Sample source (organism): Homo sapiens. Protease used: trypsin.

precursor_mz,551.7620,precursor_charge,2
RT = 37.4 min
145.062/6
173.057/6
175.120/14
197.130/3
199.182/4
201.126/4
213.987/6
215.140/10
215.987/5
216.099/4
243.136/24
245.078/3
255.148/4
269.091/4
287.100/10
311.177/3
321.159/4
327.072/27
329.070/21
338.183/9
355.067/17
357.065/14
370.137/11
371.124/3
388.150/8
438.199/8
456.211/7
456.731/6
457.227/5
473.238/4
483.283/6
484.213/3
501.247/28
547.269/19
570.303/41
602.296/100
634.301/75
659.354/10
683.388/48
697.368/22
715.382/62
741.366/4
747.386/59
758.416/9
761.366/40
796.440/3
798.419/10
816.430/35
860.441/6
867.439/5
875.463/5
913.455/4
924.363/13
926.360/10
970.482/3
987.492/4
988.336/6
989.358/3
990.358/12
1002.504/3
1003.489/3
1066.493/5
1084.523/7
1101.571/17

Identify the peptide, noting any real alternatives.
  DGNTLTYYR (0.99)

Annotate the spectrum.
a2: 145.06
b2: 173.06
y1: 175.12
b3-H2O: 269.09
b3: 287.10
y2-NH3: 321.16
y2: 338.18
b4-H2O: 370.14
b4-NH3: 371.12
b4: 388.15
y7-H2O++: 456.73
y7-NH3++: 457.23
y3: 501.25
y4: 602.30
y5-H2O: 697.37
y5: 715.38
y6-H2O: 798.42
y6: 816.43
y7-NH3: 913.46
y8: 987.49

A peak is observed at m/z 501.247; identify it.
The peak at m/z 501.247 comes from y3, that is, the last 3 residues (YYR), charge 1+.

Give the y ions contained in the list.
y1, y2, y3, y4, y5, y6 and y8.

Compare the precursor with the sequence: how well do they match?
The error is +0.3 ppm relative to the theoretical m/z of 551.7618.